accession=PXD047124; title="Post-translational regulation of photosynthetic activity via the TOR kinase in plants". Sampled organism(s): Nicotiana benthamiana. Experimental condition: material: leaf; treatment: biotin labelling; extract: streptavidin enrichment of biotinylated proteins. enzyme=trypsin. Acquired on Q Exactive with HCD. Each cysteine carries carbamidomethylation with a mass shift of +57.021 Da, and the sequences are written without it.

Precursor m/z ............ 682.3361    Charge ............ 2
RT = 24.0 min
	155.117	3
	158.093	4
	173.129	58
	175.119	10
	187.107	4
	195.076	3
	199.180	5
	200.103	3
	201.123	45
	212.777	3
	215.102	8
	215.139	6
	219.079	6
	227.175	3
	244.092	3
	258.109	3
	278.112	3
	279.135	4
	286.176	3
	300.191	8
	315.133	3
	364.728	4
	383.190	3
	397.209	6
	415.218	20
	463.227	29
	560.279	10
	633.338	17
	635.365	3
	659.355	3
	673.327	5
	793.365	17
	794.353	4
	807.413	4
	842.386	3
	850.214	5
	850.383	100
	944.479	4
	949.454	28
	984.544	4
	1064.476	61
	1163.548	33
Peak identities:
- y1-NH3, 158.093
- a2, 173.129
- y1, 175.119
- internal VD-CO, 187.107
- b2, 201.123
- internal VD, 215.102
- b3, 300.191
- b4-H2O, 397.209
- b4, 415.218
- y5, 463.227
- y7, 633.338
- p-H2O^2, 673.327
- y8, 793.365
- y9, 850.383
- y10, 949.454
- y11, 1064.476
- y12, 1163.548
Likeliest peptide: SIVDVGCGIGGSSR
How sure: near certain, 99%
PTMs: only the fixed ones; Matched intensity: 82%; Bond coverage: 8 of 13; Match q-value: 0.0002; Measured neutral mass: 1362.658 Da; Order not shown by the fragments: S1-I2, G8-I9, G10-S13